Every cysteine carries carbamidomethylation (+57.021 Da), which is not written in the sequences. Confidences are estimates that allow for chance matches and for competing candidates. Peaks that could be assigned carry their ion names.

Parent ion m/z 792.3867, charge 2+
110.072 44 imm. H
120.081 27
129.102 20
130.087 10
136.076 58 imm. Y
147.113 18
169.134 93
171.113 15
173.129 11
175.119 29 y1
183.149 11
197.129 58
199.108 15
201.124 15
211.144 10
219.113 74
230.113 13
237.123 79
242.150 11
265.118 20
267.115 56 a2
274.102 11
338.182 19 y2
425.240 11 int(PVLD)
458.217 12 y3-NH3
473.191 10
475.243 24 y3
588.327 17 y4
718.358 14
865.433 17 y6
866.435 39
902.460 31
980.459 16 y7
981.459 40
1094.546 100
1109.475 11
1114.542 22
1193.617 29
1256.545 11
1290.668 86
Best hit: YMPVLDNYLHYR (99%)
Mods: none
Elemental formula: C74H106N18O19S
Monoisotopic mass: 1582.7602 Da
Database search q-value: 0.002
Taxon: Spodoptera frugiperda
Precursor neutral mass: 1582.759 Da

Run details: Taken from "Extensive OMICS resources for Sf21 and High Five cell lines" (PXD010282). Species in the dataset: Spodoptera frugiperda and Trichoplusia ni. Sample conditions: strain: Sf21; material: cells; extract: tryptic peptides, high pH reversed-phase prefractionated; method: MaxQuant Andromeda peak list, HCD FTMS. Digestion of the proteins employed trypsin. Fragment peaks have been charge-reduced to 1+ wherever their charge could be determined.